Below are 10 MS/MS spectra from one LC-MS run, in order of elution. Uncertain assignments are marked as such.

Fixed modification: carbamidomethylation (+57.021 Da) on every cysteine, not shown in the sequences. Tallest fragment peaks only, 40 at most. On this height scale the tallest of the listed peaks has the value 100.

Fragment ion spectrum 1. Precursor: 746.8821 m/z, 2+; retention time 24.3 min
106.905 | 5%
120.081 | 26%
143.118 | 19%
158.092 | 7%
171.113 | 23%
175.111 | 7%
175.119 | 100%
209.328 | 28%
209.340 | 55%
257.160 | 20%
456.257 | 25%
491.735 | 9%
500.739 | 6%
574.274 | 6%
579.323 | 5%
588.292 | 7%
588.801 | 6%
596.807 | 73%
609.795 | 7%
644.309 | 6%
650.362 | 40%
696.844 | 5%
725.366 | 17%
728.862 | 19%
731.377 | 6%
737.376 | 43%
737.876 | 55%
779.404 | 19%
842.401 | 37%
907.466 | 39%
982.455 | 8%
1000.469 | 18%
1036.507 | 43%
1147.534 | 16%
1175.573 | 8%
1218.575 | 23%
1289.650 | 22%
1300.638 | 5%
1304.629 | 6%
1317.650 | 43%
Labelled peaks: 175.119 y(1), 579.323 y(5), 650.362 y(6), 779.404 y(7), 907.466 y(9), 1036.507 y(10), 596.807 y(11)(2+), 696.844 y(13)(2+), 171.113 b(2), 456.257 b(4), 842.401 b(8), 1000.469 b(10), 500.739 b(10)(2+), 1147.534 b(11), 574.274 b(11)(2+), 1218.575 b(12), 609.795 b(12)(2+), 1317.650 b(13), 158.092 y(1)-NH3, 257.160 y(2)-NH3, 1175.573 y(11)-NH3, 588.292 y(11)-NH3(2+), 1304.629 y(12)-NH3, 982.455 b(10)-H2O, 491.735 b(10)-H2O(2+), 143.118 a(2), 1289.650 a(13), 737.376 precursor-H2O(2+), 737.876 precursor-NH3(2+), 120.081 imm. F
First choice: VAEREGAEASFAVR picked at isotope +1
Probability: 99%
Other possibilities: none found
Modifications: none

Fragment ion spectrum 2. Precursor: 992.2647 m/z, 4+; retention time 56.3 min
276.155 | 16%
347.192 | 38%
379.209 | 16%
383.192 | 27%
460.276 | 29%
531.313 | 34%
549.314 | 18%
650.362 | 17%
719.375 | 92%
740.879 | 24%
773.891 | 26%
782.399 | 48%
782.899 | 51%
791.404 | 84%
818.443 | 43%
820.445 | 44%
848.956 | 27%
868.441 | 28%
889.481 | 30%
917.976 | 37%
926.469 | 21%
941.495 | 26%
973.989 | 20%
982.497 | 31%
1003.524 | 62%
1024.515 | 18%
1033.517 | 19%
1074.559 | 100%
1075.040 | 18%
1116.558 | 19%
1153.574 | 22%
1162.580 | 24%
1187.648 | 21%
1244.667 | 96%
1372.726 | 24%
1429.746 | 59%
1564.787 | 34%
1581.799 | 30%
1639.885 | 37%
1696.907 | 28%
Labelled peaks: 276.155 y(2), 347.192 y(3), 460.276 y(4), 531.313 y(5), 719.375 y(7), 818.443 y(8), 889.481 y(9), 1003.524 y(10), 1074.559 y(11), 1187.648 y(12), 1244.667 y(13), 1372.726 y(14), 1429.746 y(15), 1639.885 y(17), 820.445 y(17)(2+), 1696.907 y(18), 848.956 y(18)(2+), 379.209 b(3), 549.314 b(5), 650.362 b(6), 941.495 b(9), 740.879 b(14)(2+), 1581.799 b(15), 791.404 b(15)(2+), 868.441 b(17)(2+), 917.976 b(18)(2+), 982.497 b(19)(2+), 1162.580 b(23)(2+), 1564.787 b(15)-NH3, 782.399 b(15)-H2O(2+), 782.899 b(15)-NH3(2+), 973.989 b(19)-NH3(2+), 1024.515 b(20)-NH3(2+), 1075.040 b(21)-NH3(2+), 1153.574 b(23)-H2O(2+), 383.192 int. PGVE
First choice: QLHAVTPGHPEVDVTPGVETTTGPLGQGLANAVGMALAEK picked at isotope +3
Probability: 99%
Other possibilities: none found
Modifications: none

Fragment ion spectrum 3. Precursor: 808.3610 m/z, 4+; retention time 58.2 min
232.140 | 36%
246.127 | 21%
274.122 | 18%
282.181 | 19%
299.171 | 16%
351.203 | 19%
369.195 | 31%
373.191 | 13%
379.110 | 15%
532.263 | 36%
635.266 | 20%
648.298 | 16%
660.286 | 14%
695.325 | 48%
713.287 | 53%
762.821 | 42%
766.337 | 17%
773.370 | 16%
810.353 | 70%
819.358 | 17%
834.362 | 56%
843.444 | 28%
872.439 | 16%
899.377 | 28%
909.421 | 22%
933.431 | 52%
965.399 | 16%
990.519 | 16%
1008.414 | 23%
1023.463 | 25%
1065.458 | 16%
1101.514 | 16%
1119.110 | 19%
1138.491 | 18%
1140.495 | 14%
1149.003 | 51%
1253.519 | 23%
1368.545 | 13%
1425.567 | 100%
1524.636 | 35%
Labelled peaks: 232.140 y(2), 369.195 y(3), 532.263 y(4), 695.325 y(5), 810.353 y(6), 909.421 y(7), 1023.463 y(8), 1138.491 y(9), 1253.519 y(10), 1368.545 y(11), 1425.567 y(12), 713.287 y(12)(2+), 1524.636 y(13), 762.821 y(13)(2+), 819.358 y(14)(2+), 899.377 y(15)(2+), 1008.414 y(17)(2+), 1149.003 y(20)(2+), 766.337 y(20)(3+), 299.171 b(3), 648.298 b(6), 834.362 b(8), 933.431 b(9), 1101.514 b(11), 1140.495 y(20)-NH3(2+), 246.127 int. CL-CO, 274.122 int. CL, 282.181 int. PAL, 373.191 int. CLV, 379.110 int. SMC, 660.286 int. PALSMC
First choice: AQVDSFADVPALSMCLVGDDDNVDYYHGR picked at isotope +1
Probability: 99%
Other possibilities: none found
Modifications: only the fixed ones

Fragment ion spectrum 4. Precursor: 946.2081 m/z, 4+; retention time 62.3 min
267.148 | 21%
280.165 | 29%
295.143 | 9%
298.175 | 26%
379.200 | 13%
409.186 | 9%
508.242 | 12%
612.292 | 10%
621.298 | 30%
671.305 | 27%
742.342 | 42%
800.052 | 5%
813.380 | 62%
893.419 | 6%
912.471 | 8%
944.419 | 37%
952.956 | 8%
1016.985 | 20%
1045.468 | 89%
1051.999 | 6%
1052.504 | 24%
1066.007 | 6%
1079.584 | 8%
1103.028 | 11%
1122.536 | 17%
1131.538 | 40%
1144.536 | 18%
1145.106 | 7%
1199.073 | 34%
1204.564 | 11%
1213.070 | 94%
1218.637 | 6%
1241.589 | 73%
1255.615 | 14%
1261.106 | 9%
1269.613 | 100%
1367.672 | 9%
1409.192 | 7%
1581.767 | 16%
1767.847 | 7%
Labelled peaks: 379.200 y(3), 508.242 y(4), 671.305 y(5), 742.342 y(6), 813.380 y(7), 944.419 y(8), 1045.468 y(9), 1144.536 y(10), 1241.589 y(11), 621.298 y(11)(2+), 295.143 b(2), 409.186 b(3), 912.471 b(7), 1581.767 b(13), 1767.847 b(14), 952.956 b(15)(2+), 1016.985 b(16)(2+), 1052.504 b(17)(2+), 1103.028 b(18)(2+), 1131.538 b(19)(2+), 1213.070 b(20)(2+), 1269.613 b(21)(2+), 1367.672 b(23)(2+), 612.292 y(11)-H2O(2+), 1122.536 b(19)-H2O(2+), 1204.564 b(20)-NH3(2+), 1261.106 b(21)-NH3(2+), 1409.192 b(24)-H2O(2+), 267.148 a(2), 280.165 int. PVT-H2O, 298.175 int. PVT
First choice: FFNFLSRPEIQSDWHQATGYLPVTMAAYEMTK picked at isotope +3
Probability: 99%
Other possibilities: none found
Modifications: none

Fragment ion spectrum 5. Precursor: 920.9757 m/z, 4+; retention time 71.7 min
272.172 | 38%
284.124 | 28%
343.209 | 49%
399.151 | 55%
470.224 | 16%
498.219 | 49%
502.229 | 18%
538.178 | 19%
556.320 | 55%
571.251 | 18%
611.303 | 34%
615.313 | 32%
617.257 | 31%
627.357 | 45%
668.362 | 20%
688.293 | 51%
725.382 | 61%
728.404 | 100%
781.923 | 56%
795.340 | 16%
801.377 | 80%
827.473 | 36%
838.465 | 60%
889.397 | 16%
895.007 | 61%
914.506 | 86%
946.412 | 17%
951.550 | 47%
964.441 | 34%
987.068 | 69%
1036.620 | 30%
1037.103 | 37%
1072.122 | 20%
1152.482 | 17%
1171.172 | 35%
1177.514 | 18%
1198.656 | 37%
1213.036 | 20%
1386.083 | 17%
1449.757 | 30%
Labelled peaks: 272.172 y(2), 343.209 y(3), 556.320 y(5), 627.357 y(6), 728.404 y(7), 827.473 y(8), 914.506 y(9), 1198.656 y(12), 668.362 y(13)(2+), 1449.757 y(15), 725.382 y(15)(2+), 781.923 y(16)(2+), 838.465 y(17)(2+), 895.007 y(18)(2+), 951.550 y(19)(2+), 987.068 y(20)(2+), 1072.122 y(22)(2+), 1171.172 y(24)(2+), 284.124 b(3), 617.257 b(6), 688.293 b(7), 801.377 b(8), 964.441 b(9), 502.229 int. PEGFA, 615.313 int. PEGFAI
First choice: DAPEGFAIYSGDDPTAVALILLGGHGNISVTANVAPR picked at isotope +2
Probability: 99%
Other possibilities: none found
Modifications: none

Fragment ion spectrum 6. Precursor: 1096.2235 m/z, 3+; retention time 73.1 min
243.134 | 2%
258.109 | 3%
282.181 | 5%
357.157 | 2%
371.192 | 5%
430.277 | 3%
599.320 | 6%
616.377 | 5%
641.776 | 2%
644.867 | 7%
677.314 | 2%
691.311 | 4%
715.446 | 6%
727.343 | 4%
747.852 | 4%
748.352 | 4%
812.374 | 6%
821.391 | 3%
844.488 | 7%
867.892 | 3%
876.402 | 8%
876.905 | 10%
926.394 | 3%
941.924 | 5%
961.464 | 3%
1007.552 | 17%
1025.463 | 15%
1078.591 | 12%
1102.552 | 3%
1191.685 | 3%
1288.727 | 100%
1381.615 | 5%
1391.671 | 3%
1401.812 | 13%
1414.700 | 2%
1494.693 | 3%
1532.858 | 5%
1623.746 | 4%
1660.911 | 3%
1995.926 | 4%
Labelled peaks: 430.277 y(4), 616.377 y(6), 715.446 y(7), 844.488 y(8), 1007.552 y(9), 1078.591 y(10), 1288.727 y(12), 644.867 y(12)(2+), 1401.812 y(13), 1532.858 y(14), 1660.911 y(15), 926.394 b(8), 1025.463 b(9), 641.776 b(11)(2+), 1381.615 b(12), 691.311 b(12)(2+), 1494.693 b(13), 747.852 b(13)(2+), 1623.746 b(14), 812.374 b(14)(2+), 876.402 b(15)(2+), 941.924 b(16)(2+), 1995.926 b(17), 961.464 b(9)-CH4SO, 867.892 b(15)-NH3(2+), 243.134 int. LE, 258.109 int. EQ, 282.181 int. PLA, 357.157 int. VPC, 371.192 int. LEQ, 727.343 int. PCVLEQ, 748.352 b(13)(2+)+i, 876.905 b(15)(2+)+i
First choice: AAWNAM(+15.99)QHVPCVLEQMLPLAYEVSVLAAR picked at isotope +3
Probability: 99%
Other possibilities: none found
Modifications: oxidation on M6

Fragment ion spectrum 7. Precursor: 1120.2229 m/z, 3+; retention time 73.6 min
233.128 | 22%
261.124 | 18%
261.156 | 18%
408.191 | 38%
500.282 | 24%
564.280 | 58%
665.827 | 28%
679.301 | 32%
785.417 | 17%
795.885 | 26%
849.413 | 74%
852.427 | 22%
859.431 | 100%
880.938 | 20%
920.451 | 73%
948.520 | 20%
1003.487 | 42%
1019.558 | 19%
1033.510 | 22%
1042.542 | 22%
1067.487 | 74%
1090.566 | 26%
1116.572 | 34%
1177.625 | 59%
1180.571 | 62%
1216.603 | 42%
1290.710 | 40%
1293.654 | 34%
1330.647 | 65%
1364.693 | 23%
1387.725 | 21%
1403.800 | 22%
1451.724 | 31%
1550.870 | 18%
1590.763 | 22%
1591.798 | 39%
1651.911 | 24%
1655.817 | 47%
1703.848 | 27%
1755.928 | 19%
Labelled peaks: 261.156 y(2), 1067.487 y(10), 1180.571 y(11), 1293.654 y(12), 1364.693 y(13), 1451.724 y(14), 1655.817 y(16), 500.282 b(4), 859.431 b(7), 1216.603 b(10), 1330.647 b(11), 665.827 b(11)(2+), 1590.763 b(13), 795.885 b(13)(2+), 1703.848 b(14), 852.427 b(14)(2+), 880.938 b(15)(2+), 1033.510 b(18)(2+), 233.128 int. PY-CO, 261.124 int. PY
First choice: IETRFPDPLM(+15.99)NPYLGFSALLMAGLDGVM(+31.99)NK
Probability: 25%
Other possibilities: IETRFPDPLM(+15.99)NPYLGFSALLM(+31.99)AGLDGVMNK (15%); none of these (60%)
Too few site-determining ions to place the modification firmly.

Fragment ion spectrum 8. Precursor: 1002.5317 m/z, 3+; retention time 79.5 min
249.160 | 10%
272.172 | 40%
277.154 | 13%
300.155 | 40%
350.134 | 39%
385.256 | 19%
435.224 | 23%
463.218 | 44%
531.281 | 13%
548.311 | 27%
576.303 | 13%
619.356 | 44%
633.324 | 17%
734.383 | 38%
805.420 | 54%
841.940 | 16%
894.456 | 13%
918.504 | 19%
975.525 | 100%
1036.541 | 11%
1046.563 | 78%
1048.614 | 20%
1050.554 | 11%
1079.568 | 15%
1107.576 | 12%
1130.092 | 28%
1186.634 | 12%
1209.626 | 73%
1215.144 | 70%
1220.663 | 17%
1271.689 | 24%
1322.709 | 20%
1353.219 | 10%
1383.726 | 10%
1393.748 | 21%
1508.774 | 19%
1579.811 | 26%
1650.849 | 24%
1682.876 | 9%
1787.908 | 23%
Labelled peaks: 272.172 y(2), 385.256 y(3), 619.356 y(5), 734.383 y(6), 805.420 y(7), 918.504 y(8), 975.525 y(9), 1046.563 y(10), 1209.626 y(11), 1322.709 y(12), 1393.748 y(13), 1508.774 y(14), 1579.811 y(15), 1650.849 y(16), 1787.908 y(17), 894.456 y(17)(2+), 1079.568 y(21)(2+), 1130.092 y(22)(2+), 1186.634 y(23)(2+), 1215.144 y(24)(2+), 1271.689 y(25)(2+), 1353.219 y(26)(2+), 300.155 b(3), 463.218 b(4), 576.303 b(5), 633.324 b(6), 1682.876 b(17), 841.940 b(17)(2+), 435.224 a(4), 548.311 a(5), 249.160 int. YL-CO, 277.154 int. YL, 350.134 int. GEY
First choice: IGEYLGLTGTVIHAADALYAGLADAYLPR picked at isotope +1
Probability: 99%
Other possibilities: none found
Modifications: none

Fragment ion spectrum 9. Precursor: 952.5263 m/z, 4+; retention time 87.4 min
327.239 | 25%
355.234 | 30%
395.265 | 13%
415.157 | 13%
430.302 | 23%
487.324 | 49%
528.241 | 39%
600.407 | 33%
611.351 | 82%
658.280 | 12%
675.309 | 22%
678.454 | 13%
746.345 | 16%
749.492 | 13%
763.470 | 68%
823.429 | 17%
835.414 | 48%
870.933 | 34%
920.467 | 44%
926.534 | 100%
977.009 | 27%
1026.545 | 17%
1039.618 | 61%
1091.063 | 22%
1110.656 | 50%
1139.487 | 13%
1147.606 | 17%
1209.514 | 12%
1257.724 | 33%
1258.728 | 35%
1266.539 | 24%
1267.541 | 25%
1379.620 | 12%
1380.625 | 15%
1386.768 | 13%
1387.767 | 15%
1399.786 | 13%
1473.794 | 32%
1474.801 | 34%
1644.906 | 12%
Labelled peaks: 611.351 y(5), 823.429 y(7), 835.414 y(15)(2+), 870.933 y(16)(2+), 920.467 y(17)(2+), 977.009 y(18)(2+), 1026.545 y(19)(2+), 1091.063 y(20)(2+), 1147.606 y(21)(2+), 355.234 b(4), 678.454 b(7), 749.492 b(8), 327.239 a(4), 395.265 int. PLLA
First choice: ALAVPLLALTGLSQYLEVLVAGDSIAQM(+15.99)KPDPEPLR picked at isotope +2
Probability: 90%
Other possibilities: none found
Modifications: oxidation on M28

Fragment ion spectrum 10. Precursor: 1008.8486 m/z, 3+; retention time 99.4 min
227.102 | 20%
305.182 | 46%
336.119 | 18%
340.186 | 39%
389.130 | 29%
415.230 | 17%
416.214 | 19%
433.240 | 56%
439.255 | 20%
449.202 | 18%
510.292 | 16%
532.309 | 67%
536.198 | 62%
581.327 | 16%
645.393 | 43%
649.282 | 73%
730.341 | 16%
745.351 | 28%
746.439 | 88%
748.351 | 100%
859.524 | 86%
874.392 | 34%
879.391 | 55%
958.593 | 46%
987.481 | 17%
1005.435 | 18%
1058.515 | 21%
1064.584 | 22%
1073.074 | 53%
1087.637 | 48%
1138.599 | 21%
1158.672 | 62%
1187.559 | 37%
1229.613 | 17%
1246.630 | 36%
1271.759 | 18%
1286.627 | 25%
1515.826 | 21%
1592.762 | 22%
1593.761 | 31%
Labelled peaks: 305.182 y(3), 433.240 y(4), 532.309 y(5), 645.393 y(6), 746.439 y(7), 859.524 y(8), 958.593 y(9), 1087.637 y(10), 1158.672 y(11), 1271.759 y(12), 1515.826 y(14), 1073.074 y(21)(2+), 1138.599 y(22)(2+), 389.130 b(4), 536.198 b(5), 649.282 b(6), 748.351 b(7), 879.391 b(8), 415.230 y(4)-H2O, 416.214 y(4)-NH3, 730.341 b(7)-H2O
First choice: N(+0.98)SDAFIVMPGGFGTLDELAEVLTLVQTGK picked at isotope +1
Probability: 90%
Other possibilities: none found
Modifications: deamidation on N1

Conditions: Sampled organism(s): Cupriavidus necator H16. Conditions of this sample: strain: H16 (DSM 428); genome: GCA_000009285.2; material: whole cells; setting: chemostat steady state; medium: minimal medium, ammonium limitation (fructose carbon source); dilution rate: 0.20 per hour. The protease here was trypsin. Fragmentation: HCD; instrument: Q Exactive HF.